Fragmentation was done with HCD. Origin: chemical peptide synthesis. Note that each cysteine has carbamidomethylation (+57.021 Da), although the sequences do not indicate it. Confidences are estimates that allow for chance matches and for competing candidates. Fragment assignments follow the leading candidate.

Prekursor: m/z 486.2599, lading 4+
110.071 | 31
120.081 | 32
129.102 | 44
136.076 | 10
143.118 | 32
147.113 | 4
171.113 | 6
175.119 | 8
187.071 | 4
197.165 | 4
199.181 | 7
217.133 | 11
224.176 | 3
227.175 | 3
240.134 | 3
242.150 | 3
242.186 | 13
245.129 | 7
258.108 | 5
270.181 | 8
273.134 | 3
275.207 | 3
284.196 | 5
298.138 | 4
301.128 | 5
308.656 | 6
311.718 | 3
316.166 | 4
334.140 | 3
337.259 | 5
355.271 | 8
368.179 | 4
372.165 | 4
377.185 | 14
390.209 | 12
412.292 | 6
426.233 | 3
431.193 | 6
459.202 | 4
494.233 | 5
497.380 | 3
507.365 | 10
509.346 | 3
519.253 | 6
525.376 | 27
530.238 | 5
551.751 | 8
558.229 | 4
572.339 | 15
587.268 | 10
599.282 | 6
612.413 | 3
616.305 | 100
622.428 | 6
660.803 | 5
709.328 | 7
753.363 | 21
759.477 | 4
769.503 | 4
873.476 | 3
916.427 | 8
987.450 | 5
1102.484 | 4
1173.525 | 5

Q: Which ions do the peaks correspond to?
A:
175.119 y1
390.209 y3
519.253 y4
616.305 y5
308.656 y5(2+)
753.363 y6
377.185 y6(2+)
916.427 y7
494.233 y8(2+)
1102.484 y9
551.751 y9(2+)
1173.525 y10
587.268 y10(2+)
660.803 y11(2+)
709.328 y12(2+)
171.113 b2
284.196 b3
412.292 b4
525.376 b5
622.428 b6
311.718 b6(2+)
769.503 b7
599.282 y5-NH3
368.179 y6-H2O(2+)
507.365 b5-H2O
143.118 a2
497.380 a5
187.071 int(AD)
199.181 int(LL-CO)
217.133 int(PF-CO)
227.175 int(LL)
242.186 int(LK)
245.129 int(PF)
258.108 int(ADA)
273.134 int(YH-CO)
301.128 int(YH)
316.166 int(PFA)
334.140 int(FAD)
355.271 int(LLK)
372.165 int(AYH)
431.193 int(PFAD)
110.071 immonium H
120.081 immonium F
136.076 immonium Y

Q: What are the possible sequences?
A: GLLKLPFADAYHPESQR
Probability correct: 0.99

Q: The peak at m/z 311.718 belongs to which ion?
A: At m/z 311.718 the ion is b6(2+), which denotes the first 6 residues (GLLKLP), charge 2+.

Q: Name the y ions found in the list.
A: y1, y3, y4, y5, y6, y7, y8, y9, y10, y11 and y12.